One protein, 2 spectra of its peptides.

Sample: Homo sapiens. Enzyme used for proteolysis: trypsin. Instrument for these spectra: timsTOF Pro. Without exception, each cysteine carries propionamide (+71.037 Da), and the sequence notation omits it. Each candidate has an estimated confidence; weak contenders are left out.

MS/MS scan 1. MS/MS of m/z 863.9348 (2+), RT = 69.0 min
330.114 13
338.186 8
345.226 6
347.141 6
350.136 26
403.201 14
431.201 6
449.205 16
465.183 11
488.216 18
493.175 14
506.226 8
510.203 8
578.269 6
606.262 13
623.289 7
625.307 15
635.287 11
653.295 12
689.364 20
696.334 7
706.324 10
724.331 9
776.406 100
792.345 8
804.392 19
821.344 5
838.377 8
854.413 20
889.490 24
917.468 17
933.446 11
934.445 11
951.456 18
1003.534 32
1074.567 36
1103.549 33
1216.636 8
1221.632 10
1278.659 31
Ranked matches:
  EGYVGFANLPNQVYR [99%]
Matched peaks:
330.114 13 unassigned
338.186 8 y2
345.226 6 unassigned
347.141 6 unassigned
350.136 26 b3
403.201 14 unassigned
431.201 6 unassigned
449.205 16 b4
465.183 11 unassigned
488.216 18 b5-H2O
493.175 14 unassigned
506.226 8 b5
510.203 8 unassigned
578.269 6 unassigned
606.262 13 unassigned
623.289 7 unassigned
625.307 15 unassigned
635.287 11 b6-H2O
653.295 12 b6
689.364 20 y12(2+)
696.334 7 a7
706.324 10 b7-H2O
724.331 9 b7
776.406 100 y6
792.345 8 unassigned
804.392 19 unassigned
821.344 5 b8-NH3
838.377 8 b8
854.413 20 unassigned
889.490 24 y7
917.468 17 unassigned
933.446 11 b9-H2O
934.445 11 b9-NH3
951.456 18 b9
1003.534 32 y8
1074.567 36 y9
1103.549 33 unassigned
1216.636 8 unassigned
1221.632 10 y10
1278.659 31 y11

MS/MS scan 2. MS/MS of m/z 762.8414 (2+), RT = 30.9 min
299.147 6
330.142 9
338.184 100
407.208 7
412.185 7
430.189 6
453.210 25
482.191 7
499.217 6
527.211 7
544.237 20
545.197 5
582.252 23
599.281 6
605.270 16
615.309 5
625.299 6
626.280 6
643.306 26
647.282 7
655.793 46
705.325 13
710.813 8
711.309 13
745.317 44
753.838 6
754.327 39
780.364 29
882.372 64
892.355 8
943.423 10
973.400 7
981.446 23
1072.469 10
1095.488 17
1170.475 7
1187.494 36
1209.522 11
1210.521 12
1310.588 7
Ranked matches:
  DVTNNVHYEN(deam)YR [99%]
Matched peaks:
299.147 6 unassigned
330.142 9 int(TNN)
338.184 100 y2
407.208 7 unassigned
412.185 7 b4-H2O
430.189 6 b4
453.210 25 y3
482.191 7 unassigned
499.217 6 unassigned
527.211 7 b5-NH3
544.237 20 b5
545.197 5 int(HYEN(deam))
582.252 23 y4
599.281 6 unassigned
605.270 16 y9(2+)
615.309 5 a6
625.299 6 b6-H2O
626.280 6 b6-NH3
643.306 26 b6
647.282 7 y10-NH3(2+)
655.793 46 y10(2+)
705.325 13 y11(2+)
710.813 8 unassigned
711.309 13 unassigned
745.317 44 y5
753.838 6 parent-H2O(2+)
754.327 39 parent-NH3(2+)
780.364 29 b7
882.372 64 y6
892.355 8 unassigned
943.423 10 b8
973.400 7 unassigned
981.446 23 y7
1072.469 10 b9
1095.488 17 y8
1170.475 7 b10-NH3
1187.494 36 b10
1209.522 11 y9
1210.521 12 y9 13C
1310.588 7 y10

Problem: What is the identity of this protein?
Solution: Septin-7 (SEPTIN7, Q16181).

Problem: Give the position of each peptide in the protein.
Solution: EGYVGFANLPNQVYR (28-42), DVTNNVHYENYR (299-310).

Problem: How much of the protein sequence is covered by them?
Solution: 27 of 437 residues covered (6%).